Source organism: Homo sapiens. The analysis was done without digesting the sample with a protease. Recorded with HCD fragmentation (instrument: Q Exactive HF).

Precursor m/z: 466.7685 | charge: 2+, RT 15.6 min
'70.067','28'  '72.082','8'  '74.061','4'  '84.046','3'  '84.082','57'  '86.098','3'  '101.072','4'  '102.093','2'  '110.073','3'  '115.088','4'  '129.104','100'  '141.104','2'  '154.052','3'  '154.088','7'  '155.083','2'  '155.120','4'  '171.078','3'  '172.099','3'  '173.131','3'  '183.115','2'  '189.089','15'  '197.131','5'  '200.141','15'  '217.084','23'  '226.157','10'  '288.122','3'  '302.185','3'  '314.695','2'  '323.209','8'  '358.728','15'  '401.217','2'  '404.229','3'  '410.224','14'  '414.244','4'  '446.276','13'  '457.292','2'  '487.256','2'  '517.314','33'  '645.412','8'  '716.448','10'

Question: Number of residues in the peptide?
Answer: The peptide has 9 residues.

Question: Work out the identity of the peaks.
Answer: 446.276 is y4; 517.314 is y5; 645.412 is y6; 323.209 is y6(2+); 716.448 is y7; 358.728 is y7(2+); 217.084 is b2; 288.122 is b3; 487.256 is b5; 401.217 is b8(2+); 314.695 is y6-NH3(2+); 414.244 is y8-H2O(2+); 189.089 is a2; 74.061 is imm. T; 84.046 is imm. E-H2O; 84.082 is imm. K-NH3; 86.098 is imm. L/I

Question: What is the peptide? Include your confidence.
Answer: SEAKAGTRL (firm)

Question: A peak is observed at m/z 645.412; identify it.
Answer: Ion y6 is the peak at m/z 645.412: the last 6 residues (KAGTRL), charge 1+.

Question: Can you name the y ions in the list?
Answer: y4, y5, y6 and y7.

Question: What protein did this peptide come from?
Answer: Bromodomain adjacent to zinc finger domain protein 1A (BAZ1A, Q9NRL2), residues 1514 to 1522.